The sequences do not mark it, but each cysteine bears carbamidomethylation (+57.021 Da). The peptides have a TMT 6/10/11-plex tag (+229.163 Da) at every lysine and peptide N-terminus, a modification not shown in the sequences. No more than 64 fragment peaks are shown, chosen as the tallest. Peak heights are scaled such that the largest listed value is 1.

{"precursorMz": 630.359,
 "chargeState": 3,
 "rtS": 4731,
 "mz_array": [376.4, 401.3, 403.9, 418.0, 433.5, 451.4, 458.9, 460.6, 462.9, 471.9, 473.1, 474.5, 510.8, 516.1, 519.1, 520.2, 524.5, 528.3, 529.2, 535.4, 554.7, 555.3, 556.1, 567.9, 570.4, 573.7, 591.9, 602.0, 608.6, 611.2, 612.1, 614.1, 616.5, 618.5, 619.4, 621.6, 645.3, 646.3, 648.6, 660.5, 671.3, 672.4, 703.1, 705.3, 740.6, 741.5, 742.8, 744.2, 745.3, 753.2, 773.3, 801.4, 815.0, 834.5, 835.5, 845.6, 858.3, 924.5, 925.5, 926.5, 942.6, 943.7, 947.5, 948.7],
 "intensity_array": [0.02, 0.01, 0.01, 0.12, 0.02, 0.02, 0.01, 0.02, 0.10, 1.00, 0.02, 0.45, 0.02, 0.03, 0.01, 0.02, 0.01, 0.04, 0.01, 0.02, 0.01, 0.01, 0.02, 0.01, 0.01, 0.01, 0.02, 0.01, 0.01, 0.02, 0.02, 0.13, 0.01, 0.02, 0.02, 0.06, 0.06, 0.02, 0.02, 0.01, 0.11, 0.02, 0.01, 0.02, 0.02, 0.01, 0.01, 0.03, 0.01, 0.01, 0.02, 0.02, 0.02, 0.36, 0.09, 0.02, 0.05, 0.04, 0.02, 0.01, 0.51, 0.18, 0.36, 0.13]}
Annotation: 516.1 (y4) | 645.3 (y5 +E) | 744.2 (y6 +V) | 845.6 (y7 +T) | 942.6 (y8 +P) | 471.9 (y8++) | 671.3 (b5) | 834.5 (b6 +Y) | 418.0 (b6++) | 947.5 (b7 +I) | 474.5 (b7++) | 801.4 (b13++) | 858.3 (b14++ +L) | 924.5 (y8-H2O) | 462.9 (y8-H2O++) | 614.1 (b10-H2O++) | 646.3 (y5 iso1) | 672.4 (b5 iso1) | 745.3 (y6 iso1) | 835.5 (b6 iso1) | 925.5 (y8-H2O iso1) | 943.7 (y8 iso1) | 948.7 (b7 iso1)
Top candidate: IAAADYIPTVEDILR
Chance of being right: 99%
Mods: only the fixed ones | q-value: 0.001 | Protein match: Guanine nucleotide-binding protein G(z) subunit alpha (GNAZ, P19086) | Location: 163-177 | Taxon: Homo sapiens | Neutral mass: 1888.055 Da

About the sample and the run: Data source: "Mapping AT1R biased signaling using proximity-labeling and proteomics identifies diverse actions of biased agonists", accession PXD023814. Taxon: Homo sapiens. Sample details: material: cells (streptavidin-enriched proximity-labeled proteins); genotype: doxycycline-inducible AT1R-APEX overexpression; extract: biotin-streptavidin enrichment; method: TMT multiplexed labeling, Orbitrap. Protease: trypsin. Fragmentation: CID. Fragment m/z values are accurate only to about 0.5.